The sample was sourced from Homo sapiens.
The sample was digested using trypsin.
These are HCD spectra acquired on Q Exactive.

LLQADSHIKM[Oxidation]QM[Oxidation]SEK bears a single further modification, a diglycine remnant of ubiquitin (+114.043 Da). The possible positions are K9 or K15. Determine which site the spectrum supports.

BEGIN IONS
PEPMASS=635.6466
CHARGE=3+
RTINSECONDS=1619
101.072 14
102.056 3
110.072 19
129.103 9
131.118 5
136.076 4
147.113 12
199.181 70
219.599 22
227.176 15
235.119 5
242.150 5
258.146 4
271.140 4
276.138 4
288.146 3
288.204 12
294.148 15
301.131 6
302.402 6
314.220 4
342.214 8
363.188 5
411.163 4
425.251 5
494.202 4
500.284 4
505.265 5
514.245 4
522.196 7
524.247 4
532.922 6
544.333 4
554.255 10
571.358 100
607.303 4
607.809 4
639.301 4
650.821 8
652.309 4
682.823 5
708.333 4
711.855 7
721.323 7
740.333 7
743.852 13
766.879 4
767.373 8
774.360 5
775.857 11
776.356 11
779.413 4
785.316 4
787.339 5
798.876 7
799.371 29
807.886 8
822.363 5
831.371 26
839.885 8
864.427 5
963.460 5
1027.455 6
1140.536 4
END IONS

Take y1 at 147.113, y3 at 363.188 and y6 at 785.316: this evidence fits K9 and not K15. The modification sits at K9, so the peptide is LLQADSHIK[GG]M[Oxidation]QM[Oxidation]SEK.

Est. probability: 99%
Matched peaks:
147.113  y1
363.188  y3
785.316  y6
1027.455  y7
1140.536  y8
639.301  y9++
682.823  y10++
740.333  y11++
775.857  y12++
839.885  y13++
227.176  b2
129.103  y1-H2O
258.146  y2-H2O
721.323  y6-CH4SO
963.460  y7-CH4SO
607.303  y9-CH4SO++
650.821  y10-CH4SO++
708.333  y11-CH4SO++
743.852  y12-CH4SO++
807.886  y13-CH4SO++
831.371  y13-NH3++
199.181  a2
411.163  int(ADSH)
101.072  Q immonium
102.056  E immonium
110.072  H immonium
607.809  y9-CH4SO++ 13C
776.356  y12++ 13C